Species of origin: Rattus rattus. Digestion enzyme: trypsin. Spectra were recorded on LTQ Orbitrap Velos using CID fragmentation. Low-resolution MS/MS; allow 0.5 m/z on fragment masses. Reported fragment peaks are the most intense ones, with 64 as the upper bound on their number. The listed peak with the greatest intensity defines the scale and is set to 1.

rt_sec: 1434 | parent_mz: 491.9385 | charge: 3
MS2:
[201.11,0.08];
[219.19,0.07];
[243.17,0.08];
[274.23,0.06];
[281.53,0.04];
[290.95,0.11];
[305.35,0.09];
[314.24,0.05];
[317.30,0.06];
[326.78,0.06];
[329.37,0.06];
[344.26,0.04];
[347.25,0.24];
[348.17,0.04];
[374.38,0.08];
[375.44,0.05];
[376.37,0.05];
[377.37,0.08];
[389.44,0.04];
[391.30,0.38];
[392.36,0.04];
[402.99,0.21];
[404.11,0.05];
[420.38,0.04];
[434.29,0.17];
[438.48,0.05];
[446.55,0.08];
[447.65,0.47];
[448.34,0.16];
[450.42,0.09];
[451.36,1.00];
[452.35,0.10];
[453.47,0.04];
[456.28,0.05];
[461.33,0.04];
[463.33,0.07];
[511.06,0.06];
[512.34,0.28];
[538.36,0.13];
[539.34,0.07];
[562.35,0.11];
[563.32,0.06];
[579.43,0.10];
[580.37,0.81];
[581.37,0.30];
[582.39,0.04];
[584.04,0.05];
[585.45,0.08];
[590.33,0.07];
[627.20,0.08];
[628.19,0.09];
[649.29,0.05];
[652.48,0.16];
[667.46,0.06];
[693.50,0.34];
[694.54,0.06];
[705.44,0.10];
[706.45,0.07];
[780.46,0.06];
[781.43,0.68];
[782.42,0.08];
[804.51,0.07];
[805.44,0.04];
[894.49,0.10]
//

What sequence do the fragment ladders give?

From precursor m/z 491.9385 and charge 3+, the neutral mass comes to 1472.794 Da.

y series, C-terminal residue first, counted from water plus a proton (19.018):
y1 451.36: +432.34 = K(+304.21)
y2 580.37: +129.01 = E
y3 693.50: +113.13 = L/I
Gap between the last y ion and the whole peptide (MH+): 780.30 = a gap of unknown composition

The b-ion series, read from the N-terminus, with a start of 1.007 (one proton):
b1 434.29: +433.28 = E with the terminal +304.21
b3 652.48: +218.19 = a mass that would fit A + F, or A + M(+15.99), or M + S
b4 781.43: +128.95 = E
b5 894.49: +113.06 = L/I
Remaining mass between the last b ion and MH+ - H2O: 561.30 = a mass that would fit E + K(+304.21)

What the steps support is [iTRAQ8plex]-E<gap 218.19>ELEK[iTRAQ8plex]; they leave the rest open. Read L as L or I.

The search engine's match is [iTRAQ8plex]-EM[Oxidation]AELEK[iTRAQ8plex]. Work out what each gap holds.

218.19 Da is M[Oxidation]A, whose residues add up to 218.073.
The whole peptide comes to 1472.801 Da, against 1472.794 measured.

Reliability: 99%
Annotated peaks:
- 290.95: y2++
- 347.25: y3++
- 391.30: b4++
- 402.99: y4-H2O++
- 434.29: b1
- 447.65: y5++ or b5++
- 451.36: y1
- 452.35: y1 isotope
- 562.35: y2-H2O
- 580.37: y2
- 652.48: b3
- 693.50: y3
- 694.54: y3 isotope
- 781.43: b4
- 782.42: b4 isotope
- 804.51: y4-H2O
- 894.49: b5